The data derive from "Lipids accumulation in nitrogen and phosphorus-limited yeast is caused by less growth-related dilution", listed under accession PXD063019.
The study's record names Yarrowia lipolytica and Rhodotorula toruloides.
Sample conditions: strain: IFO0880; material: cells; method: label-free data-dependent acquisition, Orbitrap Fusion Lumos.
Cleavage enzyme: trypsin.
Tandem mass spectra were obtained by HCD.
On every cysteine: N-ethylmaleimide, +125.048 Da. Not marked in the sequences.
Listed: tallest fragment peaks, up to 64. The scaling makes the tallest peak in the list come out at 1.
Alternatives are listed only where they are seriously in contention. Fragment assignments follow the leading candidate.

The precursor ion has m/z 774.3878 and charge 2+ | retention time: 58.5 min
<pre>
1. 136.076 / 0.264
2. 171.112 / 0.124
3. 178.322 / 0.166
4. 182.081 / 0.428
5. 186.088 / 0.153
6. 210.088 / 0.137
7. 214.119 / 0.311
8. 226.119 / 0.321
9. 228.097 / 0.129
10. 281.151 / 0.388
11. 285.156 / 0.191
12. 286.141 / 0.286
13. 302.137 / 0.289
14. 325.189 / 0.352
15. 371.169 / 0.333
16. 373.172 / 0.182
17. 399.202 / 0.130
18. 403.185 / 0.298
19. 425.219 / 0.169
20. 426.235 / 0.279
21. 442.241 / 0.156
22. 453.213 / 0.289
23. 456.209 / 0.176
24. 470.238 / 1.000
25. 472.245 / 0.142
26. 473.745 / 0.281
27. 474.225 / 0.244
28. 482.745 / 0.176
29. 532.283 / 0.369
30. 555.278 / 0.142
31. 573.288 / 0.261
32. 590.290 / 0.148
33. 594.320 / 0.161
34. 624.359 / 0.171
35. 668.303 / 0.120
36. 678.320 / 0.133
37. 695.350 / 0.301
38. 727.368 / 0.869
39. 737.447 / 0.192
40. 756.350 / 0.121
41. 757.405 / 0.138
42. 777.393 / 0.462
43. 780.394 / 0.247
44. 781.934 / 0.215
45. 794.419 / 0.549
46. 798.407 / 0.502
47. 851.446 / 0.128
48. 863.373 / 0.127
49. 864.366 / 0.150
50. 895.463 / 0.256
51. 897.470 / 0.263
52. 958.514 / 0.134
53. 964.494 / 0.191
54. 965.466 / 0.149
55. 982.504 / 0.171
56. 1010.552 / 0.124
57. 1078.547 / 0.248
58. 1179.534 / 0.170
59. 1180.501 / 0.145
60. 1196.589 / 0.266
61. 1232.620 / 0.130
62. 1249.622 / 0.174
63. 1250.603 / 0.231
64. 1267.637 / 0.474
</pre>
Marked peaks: 470.24: b5, 794.42: b8, 1267.64: b13, 777.39: b8-NH3, 182.08: y1, 281.15: y2, 325.19: PQV internal, 371.17: NANA internal, 226.12: PQ internal, 214.12: b2, 695.35: b7, 403.19: TSVD internal, 302.14: SVD internal, 453.21: b5-NH3, 286.14: VDA internal, 426.24: PQVT internal, 1196.59: b12, 136.08: imm Y, 895.46: b9, 1078.55: y10, 1250.60: b13-NH3, 964.49: b10-H2O, 285.16: b3, 373.17: SVDA internal, 1249.62: b13-H2O, 982.50: b10, 442.24: a5, 186.09: NA internal, 965.47: b10-NH3, 678.32: b7-NH3, 399.20: b4, 171.11: AV internal
Interpretation: VNANAPQVTSVDAVY - 0.99
Mods: none
Explained intensity: 59%
Backbone bonds with an ion: 11 of 14
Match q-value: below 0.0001
Protein: Phosphoribosylformylglycinamidine synthase (FGENESH: predicted gene_6.483, A0A0K3CGM3)
Organism: Rhodotorula toruloides
Residues whose order the peaks leave open: V1-N2, P6-Q7, V11-D12